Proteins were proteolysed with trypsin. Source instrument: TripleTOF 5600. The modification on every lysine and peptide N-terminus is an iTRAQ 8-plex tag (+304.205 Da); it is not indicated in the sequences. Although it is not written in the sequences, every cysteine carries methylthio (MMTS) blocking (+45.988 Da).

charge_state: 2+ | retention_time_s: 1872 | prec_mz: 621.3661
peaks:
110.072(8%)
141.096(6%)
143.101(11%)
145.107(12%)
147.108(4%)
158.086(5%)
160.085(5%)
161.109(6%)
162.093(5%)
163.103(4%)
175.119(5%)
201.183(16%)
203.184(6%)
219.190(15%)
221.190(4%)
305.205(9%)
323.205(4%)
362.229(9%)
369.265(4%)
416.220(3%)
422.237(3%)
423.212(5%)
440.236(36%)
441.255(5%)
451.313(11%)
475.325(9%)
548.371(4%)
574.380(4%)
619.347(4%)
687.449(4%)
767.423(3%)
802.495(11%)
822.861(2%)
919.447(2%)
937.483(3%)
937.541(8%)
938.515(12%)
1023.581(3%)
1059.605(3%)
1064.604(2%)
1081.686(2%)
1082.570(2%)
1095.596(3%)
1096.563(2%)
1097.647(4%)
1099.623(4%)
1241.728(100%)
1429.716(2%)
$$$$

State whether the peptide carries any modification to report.
Negative.

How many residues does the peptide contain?
Its length is 9 residues.

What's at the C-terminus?
That is arginine (R).

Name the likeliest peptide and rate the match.
GLVLDHGAR
Certainty: 95%

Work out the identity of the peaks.
* 110.07 = Imm-H
* 175.12 = y1+
* 362.23 = b1+
* 423.21 = y4-NH3+
* 440.24 = y4+
* 475.33 = b2+
* 574.38 = b3+
* 767.42 = y7+
* 802.50 = b5+
* 1241.73 = prec+

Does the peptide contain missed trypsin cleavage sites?
None.

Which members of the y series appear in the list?
y1, y4 and y7.